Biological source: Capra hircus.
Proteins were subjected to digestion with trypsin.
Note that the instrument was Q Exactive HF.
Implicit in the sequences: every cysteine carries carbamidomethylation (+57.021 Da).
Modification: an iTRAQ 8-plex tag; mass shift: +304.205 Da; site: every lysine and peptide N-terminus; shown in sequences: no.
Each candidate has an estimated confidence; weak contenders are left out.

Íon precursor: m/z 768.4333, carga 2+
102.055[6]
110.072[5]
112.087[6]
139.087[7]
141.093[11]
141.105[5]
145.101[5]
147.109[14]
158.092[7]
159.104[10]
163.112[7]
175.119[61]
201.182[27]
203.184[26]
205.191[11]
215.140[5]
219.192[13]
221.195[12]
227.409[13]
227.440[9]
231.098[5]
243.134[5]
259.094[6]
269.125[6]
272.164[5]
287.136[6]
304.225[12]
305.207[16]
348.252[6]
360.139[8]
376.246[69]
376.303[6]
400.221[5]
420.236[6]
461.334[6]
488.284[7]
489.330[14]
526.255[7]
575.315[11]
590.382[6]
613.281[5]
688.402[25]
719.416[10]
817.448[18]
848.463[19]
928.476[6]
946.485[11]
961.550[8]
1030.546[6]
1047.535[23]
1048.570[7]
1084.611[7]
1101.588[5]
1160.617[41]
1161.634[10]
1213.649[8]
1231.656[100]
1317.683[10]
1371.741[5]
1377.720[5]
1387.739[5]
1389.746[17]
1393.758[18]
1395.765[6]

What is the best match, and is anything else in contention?
ALTEELSALER (firm, 99%)

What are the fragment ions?
376.246 = b1, 175.119 = y1, 1160.617 = y10, 688.402 = y6, 1047.535 = y9, 848.463 = b5, 817.448 = y7, 489.330 = b2, 946.485 = y8, 575.315 = y5, 719.416 = b4, 961.550 = b6, 360.139 = internal TEE, 488.284 = y4, 158.092 = y1-NH3, 1048.570 = b7, 590.382 = b3, 348.252 = a1, 461.334 = a2, 112.087 = R-NH3 immonium, 928.476 = y8-H2O, 102.055 = E immonium, 259.094 = internal EE, 287.136 = y2-NH3, 400.221 = y3-NH3, 231.098 = internal TE, 243.134 = internal EL, 215.140 = internal LT

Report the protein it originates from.
Estradiol 17-beta-dehydrogenase 11 (A0A8C2RDC8), residues 198 to 208 (shared; other genes: 8).

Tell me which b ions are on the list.
b1, b2, b3, b4, b5, b6 and b7.